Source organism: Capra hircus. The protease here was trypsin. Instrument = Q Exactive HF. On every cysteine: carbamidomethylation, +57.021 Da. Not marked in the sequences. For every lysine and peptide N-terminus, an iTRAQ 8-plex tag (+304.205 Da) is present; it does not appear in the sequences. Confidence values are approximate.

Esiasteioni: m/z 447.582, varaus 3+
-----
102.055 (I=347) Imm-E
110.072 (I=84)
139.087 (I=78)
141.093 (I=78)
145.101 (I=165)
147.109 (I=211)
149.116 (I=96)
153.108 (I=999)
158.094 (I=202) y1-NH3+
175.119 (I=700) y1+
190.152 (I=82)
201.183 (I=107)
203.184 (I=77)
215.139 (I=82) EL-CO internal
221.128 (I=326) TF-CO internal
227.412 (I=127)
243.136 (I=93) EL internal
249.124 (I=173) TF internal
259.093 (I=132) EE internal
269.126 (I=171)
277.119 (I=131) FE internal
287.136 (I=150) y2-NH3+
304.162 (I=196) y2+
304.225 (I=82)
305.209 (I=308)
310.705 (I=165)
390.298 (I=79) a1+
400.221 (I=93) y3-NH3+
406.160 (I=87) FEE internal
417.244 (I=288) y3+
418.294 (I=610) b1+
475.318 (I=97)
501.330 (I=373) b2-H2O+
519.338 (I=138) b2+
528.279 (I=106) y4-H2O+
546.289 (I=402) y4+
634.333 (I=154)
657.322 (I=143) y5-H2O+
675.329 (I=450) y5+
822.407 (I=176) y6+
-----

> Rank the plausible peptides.
LTFEELER
Match confidence: 99%

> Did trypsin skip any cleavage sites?
None were missed.

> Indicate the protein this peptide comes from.
Nexilin (NEXN, A0A452EW88), residues 235 to 242; number of other genes with the same peptide: 3.

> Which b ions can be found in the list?
b1 and b2.

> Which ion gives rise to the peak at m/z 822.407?
The identity of the m/z 822.407 peak is y6+: the last 6 residues (FEELER), charge 1+.